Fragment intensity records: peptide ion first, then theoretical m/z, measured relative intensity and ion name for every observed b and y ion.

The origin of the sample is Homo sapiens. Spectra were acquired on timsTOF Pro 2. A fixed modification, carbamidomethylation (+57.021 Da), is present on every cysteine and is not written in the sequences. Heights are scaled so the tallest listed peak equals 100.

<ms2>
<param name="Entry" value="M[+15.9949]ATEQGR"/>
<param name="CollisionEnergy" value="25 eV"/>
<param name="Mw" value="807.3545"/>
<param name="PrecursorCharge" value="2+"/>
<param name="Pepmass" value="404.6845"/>
<mz_values>219.080 232.140 360.199 489.242 577.229 590.289 661.326</mz_values>
<intensity_values>24.69 42.77 47.58 42.77 19.27 100.00 40.97</intensity_values>
<label>"b2" "y2" "y3" "y4" "b5" "y5" "y6"</label>
</ms2>

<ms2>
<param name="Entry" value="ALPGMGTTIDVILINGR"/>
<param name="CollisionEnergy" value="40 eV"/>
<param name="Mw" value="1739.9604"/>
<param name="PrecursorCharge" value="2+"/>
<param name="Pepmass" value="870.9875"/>
<mz_values>232.140 339.203 346.183 459.267 470.243 572.352 628.312 685.436 729.360 784.504 842.444 899.531 1113.663 1271.732</mz_values>
<intensity_values>41.26 100.00 42.50 57.52 12.50 61.23 53.76 13.75 31.25 41.26 33.74 37.50 25.00 41.26</intensity_values>
<label>"y2" "b4" "y3" "y4" "b5" "y5" "b7" "y6" "b8" "y7" "b9" "y8" "y10" "y12"</label>
</ms2>

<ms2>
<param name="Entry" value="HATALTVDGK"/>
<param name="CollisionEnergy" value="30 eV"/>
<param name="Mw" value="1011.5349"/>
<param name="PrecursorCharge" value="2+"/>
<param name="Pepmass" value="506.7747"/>
<mz_values>204.134 209.103 310.151 319.161 381.188 418.230 494.272 519.277 595.320 632.361 694.388 703.398 804.446 809.415 866.437 875.483</mz_values>
<intensity_values>36.65 38.16 58.79 61.08 24.43 47.34 69.48 44.26 72.51 49.61 9.16 32.81 100.00 30.54 17.55 7.64</intensity_values>
<label>"y2" "b2" "b3" "y3" "b4" "y4" "b5" "y5" "b6" "y6" "b7" "y7" "y8" "b8" "b9" "y9"</label>
</ms2>

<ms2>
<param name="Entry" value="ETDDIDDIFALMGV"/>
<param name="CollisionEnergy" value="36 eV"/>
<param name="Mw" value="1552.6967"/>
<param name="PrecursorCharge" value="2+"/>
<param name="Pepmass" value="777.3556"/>
<mz_values>306.148 419.232 461.151 490.269 574.235 750.422 804.289 917.373 1064.442 1135.479</mz_values>
<intensity_values>64.31 46.44 94.63 85.69 50.00 17.86 100.00 78.56 42.85 19.64</intensity_values>
<label>"y3" "y4" "b4" "y5" "b5" "y7" "b7" "b8" "b9" "b10"</label>
</ms2>